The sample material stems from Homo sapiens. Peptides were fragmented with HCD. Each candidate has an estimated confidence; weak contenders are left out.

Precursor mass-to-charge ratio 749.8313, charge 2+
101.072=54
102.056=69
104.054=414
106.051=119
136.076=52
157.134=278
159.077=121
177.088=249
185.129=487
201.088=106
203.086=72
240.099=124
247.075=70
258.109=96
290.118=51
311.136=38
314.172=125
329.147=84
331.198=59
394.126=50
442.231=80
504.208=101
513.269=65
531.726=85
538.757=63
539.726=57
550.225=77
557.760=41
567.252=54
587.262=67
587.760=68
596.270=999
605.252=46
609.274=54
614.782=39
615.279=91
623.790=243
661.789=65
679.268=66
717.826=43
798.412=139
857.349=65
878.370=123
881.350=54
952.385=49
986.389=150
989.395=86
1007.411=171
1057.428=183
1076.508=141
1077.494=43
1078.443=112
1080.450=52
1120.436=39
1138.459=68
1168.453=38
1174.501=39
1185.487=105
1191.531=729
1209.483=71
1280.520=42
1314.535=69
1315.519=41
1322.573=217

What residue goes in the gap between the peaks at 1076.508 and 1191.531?
The spacing comes out at 115.023. That corresponds to aspartate (D), residue mass 115.027.

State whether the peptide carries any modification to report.
None.

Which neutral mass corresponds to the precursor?
By the relation M = (m/z − 1.00728) × 2, M is 1497.648 Da.

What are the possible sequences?
LAEQAERYDDMAS
Reliability: firm, 99%
Close rivals: none found

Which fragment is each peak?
{"101.072": "Q immonium", "102.056": "E immonium", "104.054": "M immonium", "106.051": "y1", "136.076": "Y immonium", "157.134": "a2", "159.077": "y2-H2O", "177.088": "y2", "185.129": "b2", "201.088": "int AE", "203.086": "int MA", "240.099": "int EQ-H2O", "247.075": "int DM", "258.109": "int EQ", "290.118": "y3-H2O", "311.136": "int AEQ-H2O", "314.172": "b3", "329.147": "int AEQ", "394.126": "int YDD", "442.231": "b4", "513.269": "b5", "538.757": "b9^2+", "550.225": "int RYDD", "587.262": "b10-H2O^2+", "587.760": "b10-NH3^2+", "596.270": "b10^2+", "661.789": "b11^2+", "798.412": "b7", "857.349": "y7", "986.389": "y8", "1057.428": "y9", "1076.508": "b9", "1168.453": "y10-NH3", "1174.501": "b10-NH3", "1185.487": "y10", "1191.531": "b10", "1314.535": "y11", "1322.573": "b11"}

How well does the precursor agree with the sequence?
m/z (calc) = 749.8276; error = +5.0 ppm.

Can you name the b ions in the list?
b2, b3, b4, b5, b7, b9, b10 and b11.

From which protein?
14-3-3 protein eta (YWHAH, Q04917), residues 13 to 25.